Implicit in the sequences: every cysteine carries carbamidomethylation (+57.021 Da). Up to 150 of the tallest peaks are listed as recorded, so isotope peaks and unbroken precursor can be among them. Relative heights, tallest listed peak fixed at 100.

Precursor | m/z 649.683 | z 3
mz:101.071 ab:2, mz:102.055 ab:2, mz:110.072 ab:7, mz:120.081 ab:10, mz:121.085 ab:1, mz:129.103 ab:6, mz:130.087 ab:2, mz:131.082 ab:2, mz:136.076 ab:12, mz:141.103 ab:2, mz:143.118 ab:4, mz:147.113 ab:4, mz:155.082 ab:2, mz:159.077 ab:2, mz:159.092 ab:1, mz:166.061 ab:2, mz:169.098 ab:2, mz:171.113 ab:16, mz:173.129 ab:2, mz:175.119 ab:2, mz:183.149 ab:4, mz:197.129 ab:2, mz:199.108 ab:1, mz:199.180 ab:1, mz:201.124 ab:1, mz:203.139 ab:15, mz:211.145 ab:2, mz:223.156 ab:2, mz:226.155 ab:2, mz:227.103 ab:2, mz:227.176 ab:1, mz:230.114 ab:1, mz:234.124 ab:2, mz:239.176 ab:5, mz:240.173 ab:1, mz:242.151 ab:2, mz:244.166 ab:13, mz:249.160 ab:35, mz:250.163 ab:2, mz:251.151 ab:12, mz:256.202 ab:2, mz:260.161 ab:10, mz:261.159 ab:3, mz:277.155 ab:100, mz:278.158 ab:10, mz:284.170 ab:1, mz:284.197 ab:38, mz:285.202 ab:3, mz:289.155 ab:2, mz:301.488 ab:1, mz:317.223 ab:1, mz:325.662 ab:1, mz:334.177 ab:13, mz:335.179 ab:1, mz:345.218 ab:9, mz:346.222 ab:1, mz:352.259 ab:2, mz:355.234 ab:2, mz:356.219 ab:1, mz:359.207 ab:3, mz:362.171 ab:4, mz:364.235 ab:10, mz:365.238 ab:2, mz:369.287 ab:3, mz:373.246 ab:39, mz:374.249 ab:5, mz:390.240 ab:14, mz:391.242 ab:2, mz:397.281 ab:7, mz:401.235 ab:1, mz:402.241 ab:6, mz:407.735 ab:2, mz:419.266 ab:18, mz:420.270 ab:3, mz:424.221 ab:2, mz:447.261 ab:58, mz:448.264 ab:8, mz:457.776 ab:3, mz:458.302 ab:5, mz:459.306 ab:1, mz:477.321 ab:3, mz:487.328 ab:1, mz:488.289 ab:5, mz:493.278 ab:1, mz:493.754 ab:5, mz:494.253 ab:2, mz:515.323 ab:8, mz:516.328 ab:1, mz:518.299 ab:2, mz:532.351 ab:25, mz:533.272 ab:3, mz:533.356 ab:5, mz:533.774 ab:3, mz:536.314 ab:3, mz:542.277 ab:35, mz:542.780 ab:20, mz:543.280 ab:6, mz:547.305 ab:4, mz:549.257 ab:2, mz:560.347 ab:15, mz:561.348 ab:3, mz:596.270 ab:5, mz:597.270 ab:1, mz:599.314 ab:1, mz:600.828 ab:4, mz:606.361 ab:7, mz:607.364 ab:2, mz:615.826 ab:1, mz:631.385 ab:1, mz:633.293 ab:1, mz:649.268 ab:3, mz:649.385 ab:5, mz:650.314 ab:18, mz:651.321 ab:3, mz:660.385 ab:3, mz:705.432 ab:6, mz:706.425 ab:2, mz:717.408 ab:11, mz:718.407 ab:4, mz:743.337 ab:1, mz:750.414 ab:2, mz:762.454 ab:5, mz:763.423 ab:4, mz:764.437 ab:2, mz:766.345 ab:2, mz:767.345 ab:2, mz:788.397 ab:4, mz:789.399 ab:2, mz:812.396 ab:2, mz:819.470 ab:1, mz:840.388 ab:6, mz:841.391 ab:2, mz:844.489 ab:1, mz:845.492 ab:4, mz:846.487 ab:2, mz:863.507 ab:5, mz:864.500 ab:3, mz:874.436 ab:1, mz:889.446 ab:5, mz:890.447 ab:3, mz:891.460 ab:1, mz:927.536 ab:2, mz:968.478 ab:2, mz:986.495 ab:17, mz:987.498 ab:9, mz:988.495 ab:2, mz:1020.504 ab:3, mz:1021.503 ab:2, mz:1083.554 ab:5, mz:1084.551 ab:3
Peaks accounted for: y1 147.113, y2 261.159, y2(2+) 131.082, y3 424.221, y5(2+) 325.662, y8 1020.504, y10(2+) 615.826, b6 547.305, b7 660.385, b8 717.408, b8(2+) 359.207, b9(2+) 407.735, b10 927.536, y1-H2O 129.103, y1-NH3 130.087, y5-NH3 633.293, y7-NH3 874.436, imm Q 101.071, imm E 102.055, imm H 110.072, imm Y 136.076, b8 M+1 718.407, y8 M+1 1021.503
Putative peptide: HPAVAALGPIEQLPEYNK
Estimated probability: 90%
Calculated mass: 1946.0262 Da; Intensity explained: 9%; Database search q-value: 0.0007; From protein: Mitochondrial-processing peptidase subunit beta (PMPCB, A0A8V0XXZ6); Taxon: Gallus gallus; Precursor neutral mass: 1946.027 Da; Order not fixed by the main ion series: H1-A6, E11-L13, P14-E15

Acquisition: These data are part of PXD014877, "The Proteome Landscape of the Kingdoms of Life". Conditions of this sample: organism: Gallus gallus; fraction: high-pH fraction 7. Peptides were produced with trypsin as the protease. Acquired on Q Exactive with HCD.